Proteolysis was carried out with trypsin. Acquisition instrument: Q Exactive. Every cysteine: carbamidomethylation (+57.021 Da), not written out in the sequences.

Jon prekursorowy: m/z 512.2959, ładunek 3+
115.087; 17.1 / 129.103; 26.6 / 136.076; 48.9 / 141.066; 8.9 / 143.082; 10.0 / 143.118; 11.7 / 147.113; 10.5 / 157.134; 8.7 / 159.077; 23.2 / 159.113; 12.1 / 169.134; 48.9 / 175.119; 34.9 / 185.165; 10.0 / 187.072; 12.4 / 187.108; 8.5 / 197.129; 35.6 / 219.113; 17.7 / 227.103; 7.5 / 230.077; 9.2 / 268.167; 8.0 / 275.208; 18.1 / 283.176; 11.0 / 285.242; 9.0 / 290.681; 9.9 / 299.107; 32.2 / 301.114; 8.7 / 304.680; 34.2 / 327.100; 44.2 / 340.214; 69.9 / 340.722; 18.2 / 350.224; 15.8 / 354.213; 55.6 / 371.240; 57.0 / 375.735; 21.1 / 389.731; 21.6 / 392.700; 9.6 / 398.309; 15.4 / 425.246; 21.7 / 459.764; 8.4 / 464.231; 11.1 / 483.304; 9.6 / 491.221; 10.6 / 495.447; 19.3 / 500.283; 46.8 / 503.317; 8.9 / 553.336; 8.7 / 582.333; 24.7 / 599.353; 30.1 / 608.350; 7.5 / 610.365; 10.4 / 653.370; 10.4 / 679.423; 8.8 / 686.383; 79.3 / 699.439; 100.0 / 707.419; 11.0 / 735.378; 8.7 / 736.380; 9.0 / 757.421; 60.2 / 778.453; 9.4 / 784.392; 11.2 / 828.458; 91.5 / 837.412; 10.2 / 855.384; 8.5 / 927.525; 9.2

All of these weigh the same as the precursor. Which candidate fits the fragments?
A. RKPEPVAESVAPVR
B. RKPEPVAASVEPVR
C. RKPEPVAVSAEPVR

B, which is RKPEPVAASVEPVR. Looking at matched b and y ions, we get 11 for A, 15 for B and 12 for C.

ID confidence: 0.99
Ion assignments: 175.119: y1, 371.240: y3, 500.283: y4, 599.353: y5, 686.383: y6, 757.421: y7, 828.458: y8, 927.525: y9, 608.350: b5, 304.680: b5^2+, 707.419: b6, 354.213: b6^2+, 778.453: b7, 389.731: b7^2+, 425.246: b8^2+, 459.764: b9-H2O^2+, 679.423: a6, 115.087: internal AA-CO, 141.066: internal AS-H2O, 143.082: internal AA, 159.077: internal AS, 159.113: internal SV-CO, 169.134: internal PV-CO, 187.108: internal SV, 197.129: internal PV, 227.103: internal PE, 268.167: internal PVA